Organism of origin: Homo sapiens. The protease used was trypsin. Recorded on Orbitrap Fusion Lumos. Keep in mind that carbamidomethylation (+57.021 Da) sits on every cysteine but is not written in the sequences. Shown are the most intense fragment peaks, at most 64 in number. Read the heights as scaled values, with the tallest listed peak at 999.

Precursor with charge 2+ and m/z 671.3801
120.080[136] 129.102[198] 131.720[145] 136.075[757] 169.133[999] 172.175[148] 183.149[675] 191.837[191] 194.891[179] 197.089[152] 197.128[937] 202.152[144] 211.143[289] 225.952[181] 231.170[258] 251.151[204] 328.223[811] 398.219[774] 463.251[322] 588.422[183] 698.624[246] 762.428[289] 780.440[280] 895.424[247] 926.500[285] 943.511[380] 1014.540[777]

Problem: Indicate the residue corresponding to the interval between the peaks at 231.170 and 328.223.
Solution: Peak-to-peak difference 97.053; matches proline (P), residue mass 97.053.

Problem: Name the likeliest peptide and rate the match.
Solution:
1. IHFPLATYAPVI (confidence 99%)

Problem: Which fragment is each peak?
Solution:
m/z 120.080: imm F
m/z 136.075: imm Y
m/z 169.133: PV-CO internal
m/z 183.149: PL-CO internal
m/z 197.128: PV internal
m/z 211.143: PL internal
m/z 231.170: y2+
m/z 251.151: b2+
m/z 328.223: y3+
m/z 398.219: b3+
m/z 463.251: b8-H2O++
m/z 762.428: b7-H2O+
m/z 780.440: b7+
m/z 943.511: b8+
m/z 1014.540: b9+

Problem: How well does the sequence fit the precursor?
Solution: The calculated m/z is 671.3819, so the error is -2.7 ppm.